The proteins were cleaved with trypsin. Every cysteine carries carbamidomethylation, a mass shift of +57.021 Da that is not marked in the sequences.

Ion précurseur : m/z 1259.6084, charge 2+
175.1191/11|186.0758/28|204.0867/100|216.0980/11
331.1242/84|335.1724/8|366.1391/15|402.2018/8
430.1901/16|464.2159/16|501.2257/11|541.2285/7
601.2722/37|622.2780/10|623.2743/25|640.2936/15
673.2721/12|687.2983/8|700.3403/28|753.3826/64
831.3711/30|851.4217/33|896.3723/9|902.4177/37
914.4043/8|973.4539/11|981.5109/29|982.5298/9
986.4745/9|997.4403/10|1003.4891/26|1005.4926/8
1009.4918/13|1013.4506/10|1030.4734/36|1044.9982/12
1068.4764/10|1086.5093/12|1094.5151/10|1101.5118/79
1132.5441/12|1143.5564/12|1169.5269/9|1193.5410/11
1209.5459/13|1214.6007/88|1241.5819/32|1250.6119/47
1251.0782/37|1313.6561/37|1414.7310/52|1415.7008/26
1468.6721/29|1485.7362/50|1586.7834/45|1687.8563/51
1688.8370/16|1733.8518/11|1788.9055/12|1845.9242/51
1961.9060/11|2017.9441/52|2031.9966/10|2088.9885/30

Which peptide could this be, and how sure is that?
TNDVAGDGTTTATVLAQAMVHEGMK 0.90

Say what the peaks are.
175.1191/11 n/a|186.0758/28 n/a|204.0867/100 n/a|216.0980/11 b2
331.1242/84 b3|335.1724/8 y3|366.1391/15 n/a|402.2018/8 n/a
430.1901/16 b4|464.2159/16 y4|501.2257/11 b5|541.2285/7 b6-NH3
601.2722/37 y5|622.2780/10 n/a|623.2743/25 n/a|640.2936/15 n/a
673.2721/12 b7|687.2983/8 n/a|700.3403/28 y6|753.3826/64 n/a
831.3711/30 y7|851.4217/33 n/a|896.3723/9 n/a|902.4177/37 y8
914.4043/8 n/a|973.4539/11 n/a|981.5109/29 n/a|982.5298/9 n/a
986.4745/9 n/a|997.4403/10 n/a|1003.4891/26 n/a|1005.4926/8 n/a
1009.4918/13 y20 2+|1013.4506/10 y9-NH3|1030.4734/36 y9|1044.9982/12 y21 2+
1068.4764/10 n/a|1086.5093/12 n/a|1094.5151/10 y22 2+|1101.5118/79 y10
1132.5441/12 n/a|1143.5564/12 y23-NH3 2+|1169.5269/9 n/a|1193.5410/11 n/a
1209.5459/13 n/a|1214.6007/88 y11|1241.5819/32 n/a|1250.6119/47 precursor-H2O 2+
1251.0782/37 precursor-NH3 2+|1313.6561/37 y12|1414.7310/52 y13|1415.7008/26 n/a
1468.6721/29 n/a|1485.7362/50 y14|1586.7834/45 y15|1687.8563/51 y16
1688.8370/16 n/a|1733.8518/11 n/a|1788.9055/12 y17|1845.9242/51 y18
1961.9060/11 n/a|2017.9441/52 y20|2031.9966/10 n/a|2088.9885/30 y21

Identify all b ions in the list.
b2, b3, b4, b5 and b7.